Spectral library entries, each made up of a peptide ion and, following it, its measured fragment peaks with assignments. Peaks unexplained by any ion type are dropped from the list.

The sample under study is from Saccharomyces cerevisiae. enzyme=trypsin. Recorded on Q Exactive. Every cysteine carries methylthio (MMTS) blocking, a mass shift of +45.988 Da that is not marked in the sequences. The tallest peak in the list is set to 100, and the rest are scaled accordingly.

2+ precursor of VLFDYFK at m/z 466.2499
72.081	67	immonium V
84.081	9	immonium K-NH3
86.097	100	immonium L/I
88.039	3	immonium D
120.081	62	immonium F
129.102	10	y1-H2O
130.086	4	y1-NH3
136.075	19	immonium Y
147.112	11	y1
185.164	48	a2
213.160	10	b2
233.164	28	int LF-CO
261.160	4	int LF
263.102	5	int FD
294.181	14	y2
376.185	3	int LFD
426.164	9	int FDY
457.243	9	y3
572.275	3	y4
719.338	26	y5
832.421	5	y6
Match probability: 99%